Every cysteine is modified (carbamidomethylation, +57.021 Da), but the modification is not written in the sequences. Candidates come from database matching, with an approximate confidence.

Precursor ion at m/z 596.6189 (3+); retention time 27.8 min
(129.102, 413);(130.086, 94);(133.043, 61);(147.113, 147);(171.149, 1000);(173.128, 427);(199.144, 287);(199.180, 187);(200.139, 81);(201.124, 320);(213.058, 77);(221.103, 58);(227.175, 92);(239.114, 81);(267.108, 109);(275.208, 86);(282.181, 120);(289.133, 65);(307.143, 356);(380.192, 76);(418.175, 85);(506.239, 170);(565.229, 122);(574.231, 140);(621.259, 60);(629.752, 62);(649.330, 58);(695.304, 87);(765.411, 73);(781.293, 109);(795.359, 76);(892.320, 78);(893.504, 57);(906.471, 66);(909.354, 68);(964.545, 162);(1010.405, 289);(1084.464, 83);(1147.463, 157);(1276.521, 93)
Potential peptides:
  VVTVIEHTQCDAQCK [firm, 99%]
Formula: C73H122N22O26S2
Protein's organism: Dreissena polymorpha
Neutral mass: 1786.835 Da
Residues whose order the peaks leave open: T3-V4, A12-Q13
Ions assigned:
  129.102 y1-H2O
  130.086 y1-NH3
  133.043 immonium C(cam)
  147.113 y1
  171.149 a2
  173.128 internal-VT-CO
  199.144 b2
  201.124 internal-VT
  221.103 internal-HT-H2O
  239.114 internal-HT
  267.108 internal-EH
  282.181 b3-H2O
  289.133 y2-H2O
  307.143 y2
  380.192 internal-IEH
  418.175 y3-NH3
  506.239 y4
  565.229 y9-H2O 2+
  574.231 y9 2+
  621.259 y5
  629.752 y10-H2O 2+
  695.304 y11 2+
  781.293 y6
  795.359 y13 2+
  892.320 y7-NH3
  909.354 y7
  1010.405 y8
  1147.463 y9
  1276.521 y10

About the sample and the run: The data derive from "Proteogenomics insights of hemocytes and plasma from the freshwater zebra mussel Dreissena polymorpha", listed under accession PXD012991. Sample source (organism): Dreissena polymorpha. Protein cleavage by trypsin. MS instrument: Q Exactive.